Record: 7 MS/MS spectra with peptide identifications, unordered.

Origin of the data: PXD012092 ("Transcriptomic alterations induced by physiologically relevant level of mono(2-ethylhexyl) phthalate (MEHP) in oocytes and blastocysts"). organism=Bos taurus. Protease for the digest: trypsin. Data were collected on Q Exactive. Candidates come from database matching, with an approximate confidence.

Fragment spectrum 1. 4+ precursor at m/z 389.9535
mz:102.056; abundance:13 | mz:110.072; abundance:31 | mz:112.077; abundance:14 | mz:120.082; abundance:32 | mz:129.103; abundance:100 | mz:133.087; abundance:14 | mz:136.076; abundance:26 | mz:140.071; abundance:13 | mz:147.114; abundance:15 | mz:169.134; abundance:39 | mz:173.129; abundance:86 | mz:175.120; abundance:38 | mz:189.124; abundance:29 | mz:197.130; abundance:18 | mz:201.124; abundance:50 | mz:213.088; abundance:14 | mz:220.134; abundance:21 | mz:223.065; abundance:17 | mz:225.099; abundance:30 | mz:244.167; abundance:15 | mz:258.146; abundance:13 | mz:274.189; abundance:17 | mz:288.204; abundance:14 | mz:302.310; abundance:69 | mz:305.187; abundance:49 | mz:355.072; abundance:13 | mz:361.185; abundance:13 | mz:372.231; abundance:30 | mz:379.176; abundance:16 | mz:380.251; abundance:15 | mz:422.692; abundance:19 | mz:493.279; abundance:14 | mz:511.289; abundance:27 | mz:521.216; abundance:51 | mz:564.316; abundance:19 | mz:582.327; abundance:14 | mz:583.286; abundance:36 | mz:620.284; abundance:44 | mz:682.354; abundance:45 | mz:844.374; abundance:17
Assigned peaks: 102.056 -> a1+ | 110.072 -> imm H | 175.120 -> y1+ | 213.088 -> b2-H2O+ | 361.185 -> y3+ | 379.176 -> y6++ | 422.692 -> y7++ | 511.289 -> b5-H2O+ | 521.216 -> y4+ | 582.327 -> b6-H2O+ | 620.284 -> y5+ | 844.374 -> y7+
Top hit: ETIKGALSHVC(cam)GER
Certainty: very likely, 90%
Modified residues: carbamidomethylation on C11; Molecular formula: C64H109N21O22S; Protein match: Inositol polyphosphate 1-phosphatase (INPP1, P21327); Residues whose order the peaks leave open: E1-L7, G12-E13

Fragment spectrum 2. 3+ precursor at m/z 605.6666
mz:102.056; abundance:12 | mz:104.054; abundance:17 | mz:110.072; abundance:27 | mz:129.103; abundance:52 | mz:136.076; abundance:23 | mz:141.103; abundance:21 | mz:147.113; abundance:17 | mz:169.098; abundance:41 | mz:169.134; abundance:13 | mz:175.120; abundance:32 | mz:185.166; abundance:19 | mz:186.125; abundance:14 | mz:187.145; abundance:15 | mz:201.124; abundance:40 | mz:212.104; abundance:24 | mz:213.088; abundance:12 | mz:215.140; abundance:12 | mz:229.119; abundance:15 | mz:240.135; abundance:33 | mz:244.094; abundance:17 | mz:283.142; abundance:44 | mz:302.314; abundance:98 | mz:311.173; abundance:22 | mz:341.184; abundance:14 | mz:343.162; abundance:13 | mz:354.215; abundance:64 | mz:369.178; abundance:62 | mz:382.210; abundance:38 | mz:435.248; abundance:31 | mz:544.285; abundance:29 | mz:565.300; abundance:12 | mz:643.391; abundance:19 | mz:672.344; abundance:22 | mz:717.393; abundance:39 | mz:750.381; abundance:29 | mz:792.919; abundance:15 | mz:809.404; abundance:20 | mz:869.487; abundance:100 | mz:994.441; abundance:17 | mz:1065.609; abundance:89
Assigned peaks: 102.056 -> imm E | 141.103 -> a2+ | 169.098 -> b2+ | 175.120 -> y1+ | 240.135 -> internal PAA | 283.142 -> b3+ | 311.173 -> internal PNV | 354.215 -> a4+ | 369.178 -> internal PAAE | 382.210 -> b4+ | 435.248 -> y8++ | 565.300 -> internal PAAEPV | 643.391 -> y6+ | 717.393 -> y14++ | 750.381 -> b8+ | 869.487 -> y8+ | 1065.609 -> y10+
Top hit: APNVPAAEPVPESPKGVR
Certainty: very likely, 90%
Modified residues: none; Molecular formula: C80H131N23O25; Protein match: Adenylate kinase 2, mitochondrial (AK2, P08166); Residues whose order the peaks leave open: A1-P2, P5-E8, P9-V10, P11-E12, S13-V17

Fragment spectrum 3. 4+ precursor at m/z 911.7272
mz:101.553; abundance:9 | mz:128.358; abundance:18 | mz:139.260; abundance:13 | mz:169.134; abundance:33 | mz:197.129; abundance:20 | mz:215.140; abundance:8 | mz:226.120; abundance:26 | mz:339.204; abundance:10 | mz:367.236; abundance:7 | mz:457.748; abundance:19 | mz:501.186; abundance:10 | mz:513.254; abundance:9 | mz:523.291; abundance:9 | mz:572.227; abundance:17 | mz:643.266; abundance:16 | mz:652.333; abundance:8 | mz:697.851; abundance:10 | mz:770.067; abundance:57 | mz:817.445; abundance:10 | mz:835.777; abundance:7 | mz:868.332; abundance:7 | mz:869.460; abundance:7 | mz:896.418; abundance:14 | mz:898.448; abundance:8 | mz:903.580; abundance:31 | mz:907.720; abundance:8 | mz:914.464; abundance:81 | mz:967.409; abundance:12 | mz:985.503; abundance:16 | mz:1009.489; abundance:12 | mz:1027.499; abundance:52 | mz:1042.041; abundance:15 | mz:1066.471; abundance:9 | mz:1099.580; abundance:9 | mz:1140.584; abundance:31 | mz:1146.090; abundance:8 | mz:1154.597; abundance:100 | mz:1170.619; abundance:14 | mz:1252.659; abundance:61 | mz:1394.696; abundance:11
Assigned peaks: 169.134 -> internal PV-CO | 197.129 -> internal PV | 215.140 -> a2+ | 226.120 -> internal PQ | 339.204 -> internal PQL | 457.748 -> y8++ | 523.291 -> b5-H2O+ | 652.333 -> b6-H2O+ | 770.067 -> y20+++ | 817.445 -> y7+ | 985.503 -> y17++ | 1009.489 -> b9-H2O+ | 1027.499 -> b9+ | 1042.041 -> y18++ | 1099.580 -> y10+ | 1140.584 -> b10+ | 1146.090 -> y20-NH3++ | 1154.597 -> y20++ | 1170.619 -> y11+ | 1252.659 -> y22++
Top hit: ELGLQEEDIIPVPQLFC(cam)LEHIANAPPSEQTKK
Certainty: very likely, 90%
Modified residues: carbamidomethylation on C17; Molecular formula: C162H259N41O52S; Protein match: Protein-arginine deiminase (PADI6, A0AAA9TGP5); Residues whose order the peaks leave open: E1-I9, P11-V12, P13-Q14, F16-I21, N23-A24, P26-K32

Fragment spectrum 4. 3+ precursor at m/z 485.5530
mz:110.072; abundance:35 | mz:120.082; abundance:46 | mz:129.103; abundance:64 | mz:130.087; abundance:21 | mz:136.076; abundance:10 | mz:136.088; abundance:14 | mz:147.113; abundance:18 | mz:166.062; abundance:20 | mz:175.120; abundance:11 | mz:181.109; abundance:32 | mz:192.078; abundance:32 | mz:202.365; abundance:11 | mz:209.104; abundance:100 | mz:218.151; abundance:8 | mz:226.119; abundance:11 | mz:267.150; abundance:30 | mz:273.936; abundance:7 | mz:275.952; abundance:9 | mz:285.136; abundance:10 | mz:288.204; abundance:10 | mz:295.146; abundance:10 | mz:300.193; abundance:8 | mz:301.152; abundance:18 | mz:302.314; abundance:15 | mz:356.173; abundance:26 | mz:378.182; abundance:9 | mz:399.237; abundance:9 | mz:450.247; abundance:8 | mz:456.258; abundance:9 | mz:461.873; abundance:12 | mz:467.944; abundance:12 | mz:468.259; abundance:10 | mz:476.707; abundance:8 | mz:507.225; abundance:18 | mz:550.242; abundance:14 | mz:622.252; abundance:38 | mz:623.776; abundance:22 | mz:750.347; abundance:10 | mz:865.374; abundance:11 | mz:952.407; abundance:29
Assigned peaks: 110.072 -> imm H | 120.082 -> imm F | 129.103 -> y1-H2O+ | 130.087 -> y1-NH3+ | 147.113 -> y1+ | 181.109 -> a2+ | 209.104 -> b2+ | 218.151 -> y2+ | 267.150 -> internal FF-CO | 285.136 -> internal HF | 295.146 -> internal FF | 356.173 -> b3+ | 378.182 -> y3+ | 461.873 -> y11+++ | 476.707 -> y8++ | 507.225 -> y4+ | 550.242 -> y9++ | 622.252 -> y5+ | 623.776 -> y10++ | 750.347 -> y6+ | 865.374 -> y7+ | 952.407 -> y8+
Top hit: AHFFSDKDEC(cam)AK
Certainty: near certain, 99%
Modified residues: carbamidomethylation on C10; Molecular formula: C63H91N17O21S; Protein match: Metalloendopeptidase (TLL2, F1MF35); Residues whose order the peaks leave open: none

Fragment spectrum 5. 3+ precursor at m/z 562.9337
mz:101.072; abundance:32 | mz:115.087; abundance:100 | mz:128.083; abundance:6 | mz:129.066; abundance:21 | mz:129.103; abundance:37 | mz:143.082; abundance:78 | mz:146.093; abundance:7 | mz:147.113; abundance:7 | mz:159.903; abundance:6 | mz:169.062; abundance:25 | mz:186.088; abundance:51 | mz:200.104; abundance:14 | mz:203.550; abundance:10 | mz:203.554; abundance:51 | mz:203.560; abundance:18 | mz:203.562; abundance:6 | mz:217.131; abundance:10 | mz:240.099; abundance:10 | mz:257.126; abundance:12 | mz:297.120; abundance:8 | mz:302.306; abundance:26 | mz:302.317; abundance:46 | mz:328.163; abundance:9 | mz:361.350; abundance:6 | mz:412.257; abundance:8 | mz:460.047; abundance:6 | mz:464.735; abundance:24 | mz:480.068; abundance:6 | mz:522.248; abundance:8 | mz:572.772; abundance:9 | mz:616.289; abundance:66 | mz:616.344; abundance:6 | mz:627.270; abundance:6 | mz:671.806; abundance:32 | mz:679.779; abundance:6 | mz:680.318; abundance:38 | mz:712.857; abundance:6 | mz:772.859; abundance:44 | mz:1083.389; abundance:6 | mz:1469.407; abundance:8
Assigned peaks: 101.072 -> imm Q | 115.087 -> a2+ | 129.066 -> internal AG | 143.082 -> b2+ | 186.088 -> internal GQ | 200.104 -> b3+ | 257.126 -> internal QQ | 328.163 -> b4+ | 464.735 -> y8++ | 522.248 -> y9++ | 572.772 -> y10++ | 616.289 -> y11++ | 627.270 -> b7-NH3+ | 671.806 -> y12-NH3++ | 680.318 -> y12++ | 772.859 -> y14++
Top hit: AAGQQSTDEGGERQPR
Certainty: very likely, 90%
Modified residues: none; Molecular formula: C65H107N25O28; Protein match: Pleckstrin homology and RhoGEF domain containing G1 (PLEKHG1, A0AAA9SF51); Residues whose order the peaks leave open: E9-R16

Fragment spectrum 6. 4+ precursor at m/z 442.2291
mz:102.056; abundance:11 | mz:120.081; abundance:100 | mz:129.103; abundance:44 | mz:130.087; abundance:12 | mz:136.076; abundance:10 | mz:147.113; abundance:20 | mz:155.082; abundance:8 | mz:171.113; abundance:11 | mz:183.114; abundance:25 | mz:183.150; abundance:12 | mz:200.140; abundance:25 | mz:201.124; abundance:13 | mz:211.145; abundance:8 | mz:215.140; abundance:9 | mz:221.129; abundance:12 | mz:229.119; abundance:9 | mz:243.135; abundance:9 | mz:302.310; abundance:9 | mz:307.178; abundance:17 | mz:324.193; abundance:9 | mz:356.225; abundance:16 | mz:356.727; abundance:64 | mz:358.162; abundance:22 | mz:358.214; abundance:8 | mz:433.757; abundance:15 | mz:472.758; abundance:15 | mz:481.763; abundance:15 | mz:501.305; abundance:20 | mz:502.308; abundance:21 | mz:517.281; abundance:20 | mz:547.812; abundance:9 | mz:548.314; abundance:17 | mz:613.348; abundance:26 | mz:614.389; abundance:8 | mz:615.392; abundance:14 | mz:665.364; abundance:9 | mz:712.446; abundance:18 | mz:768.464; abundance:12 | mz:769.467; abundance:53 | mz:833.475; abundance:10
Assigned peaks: 102.056 -> a1+ | 120.081 -> imm F | 129.103 -> y1-H2O+ | 130.087 -> y1-NH3+ | 147.113 -> y1+ | 201.124 -> a2+ | 211.145 -> y5+++ | 229.119 -> b2+ | 324.193 -> b3-H2O+ | 358.162 -> internal LED | 472.758 -> y8-H2O++ | 481.763 -> y8++ | 517.281 -> y9++ | 614.389 -> y5-NH3+ | 833.475 -> y7+
Top hit: EVLEDFAEDSEKKVK
Certainty: very likely, 90%
Modified residues: none; Molecular formula: C77H124N18O29; Protein match: Dynamin-like GTPase OPA1, mitochondrial (OPA1, A0A3Q1LJL3); Residues whose order the peaks leave open: E1-V2, L3-F6, D9-S10, E11-V14

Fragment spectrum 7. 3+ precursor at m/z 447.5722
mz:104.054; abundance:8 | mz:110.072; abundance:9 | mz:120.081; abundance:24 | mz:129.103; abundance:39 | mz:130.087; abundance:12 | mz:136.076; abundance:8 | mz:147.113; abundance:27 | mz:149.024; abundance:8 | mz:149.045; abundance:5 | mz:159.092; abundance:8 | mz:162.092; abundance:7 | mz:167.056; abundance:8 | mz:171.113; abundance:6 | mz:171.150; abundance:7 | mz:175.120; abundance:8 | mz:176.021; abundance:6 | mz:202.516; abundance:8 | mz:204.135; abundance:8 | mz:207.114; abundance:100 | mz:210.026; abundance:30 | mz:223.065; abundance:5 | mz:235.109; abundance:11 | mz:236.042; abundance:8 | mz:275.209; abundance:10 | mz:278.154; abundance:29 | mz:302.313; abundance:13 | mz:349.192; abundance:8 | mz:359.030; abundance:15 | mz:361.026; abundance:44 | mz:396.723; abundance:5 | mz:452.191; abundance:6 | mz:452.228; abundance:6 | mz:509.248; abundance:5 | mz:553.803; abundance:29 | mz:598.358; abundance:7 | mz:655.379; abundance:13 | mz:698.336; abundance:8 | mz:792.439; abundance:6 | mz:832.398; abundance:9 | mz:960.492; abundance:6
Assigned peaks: 110.072 -> imm H | 120.081 -> imm F | 129.103 -> y1-H2O+ | 130.087 -> y1-NH3+ | 147.113 -> y1+ | 207.114 -> a2+ | 235.109 -> b2+ | 275.209 -> y2+ | 396.723 -> y7++ | 553.803 -> y11++ | 598.358 -> y5+ | 655.379 -> y6+ | 792.439 -> y7+
Top hit: SFGGVTHGPPEKK
Certainty: near certain, 99%
Modified residues: none; Molecular formula: C60H93N17O18; Protein match: Very long-chain specific acyl-CoA dehydrogenase, mitochondrial (ACADVL, P48818); Residues whose order the peaks leave open: S1-F2, G3-T6, P9-E11